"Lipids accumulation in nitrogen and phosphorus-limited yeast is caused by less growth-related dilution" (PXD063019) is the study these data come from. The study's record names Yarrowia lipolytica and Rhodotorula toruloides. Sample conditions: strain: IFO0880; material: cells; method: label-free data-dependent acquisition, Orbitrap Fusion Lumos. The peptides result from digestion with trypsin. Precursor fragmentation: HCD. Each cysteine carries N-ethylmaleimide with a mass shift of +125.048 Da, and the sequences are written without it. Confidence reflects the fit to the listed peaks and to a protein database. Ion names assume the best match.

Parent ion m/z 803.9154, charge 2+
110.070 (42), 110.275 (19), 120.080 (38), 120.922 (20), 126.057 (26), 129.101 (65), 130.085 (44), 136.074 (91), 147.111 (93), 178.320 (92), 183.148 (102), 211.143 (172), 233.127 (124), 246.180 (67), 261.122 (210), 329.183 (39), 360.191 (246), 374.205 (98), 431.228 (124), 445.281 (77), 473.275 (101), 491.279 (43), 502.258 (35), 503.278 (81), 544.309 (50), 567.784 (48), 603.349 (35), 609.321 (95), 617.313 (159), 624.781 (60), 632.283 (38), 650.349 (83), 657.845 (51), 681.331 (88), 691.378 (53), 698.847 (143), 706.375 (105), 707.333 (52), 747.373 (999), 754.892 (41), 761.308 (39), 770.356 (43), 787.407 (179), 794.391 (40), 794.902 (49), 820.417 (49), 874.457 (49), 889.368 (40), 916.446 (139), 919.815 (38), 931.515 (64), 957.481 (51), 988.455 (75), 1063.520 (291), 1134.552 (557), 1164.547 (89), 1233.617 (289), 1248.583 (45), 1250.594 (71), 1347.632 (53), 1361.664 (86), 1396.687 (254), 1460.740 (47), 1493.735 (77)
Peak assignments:
110.070  H immonium
120.080  F immonium
129.101  y1-H2O+
130.085  y1-NH3+
136.074  Y immonium
147.111  y1+
183.148  a2+
211.143  b2+
233.127  PY-CO internal
246.180  y2+
261.122  PY internal
360.191  PYV internal
374.205  b3+
431.228  PYVA internal
445.281  a4+
473.275  b4+
503.278  y4+
544.309  b5+
567.784  y9++
650.349  y5+
681.331  b11++
691.378  b6+
698.847  y11++
707.333  PYVAFE internal
747.373  y12++
787.407  y6+
794.902  precursor-H2O++
820.417  b7+
916.446  y7+
957.481  b8+
1063.520  y8+
1134.552  y9+
1361.664  b11+
1396.687  y11+
1460.740  b12+
1493.735  y12+
Peptide: IPYVAFEHFEQVK
Estimated probability: 99%
Modified residues: none; Calculated monoisotopic mass: 1605.8191 Da; Mass error: -1.8 ppm; Matched intensity: 74%; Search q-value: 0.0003; Source protein: HAD-like domain-containing protein (FGENESH: predicted gene_16.98, A0A0K3CV83); Position in protein: 218-230; Protein's organism: Rhodotorula toruloides; Precursor neutral mass: 1605.816 Da; Stretches of unproven order: E10-Q11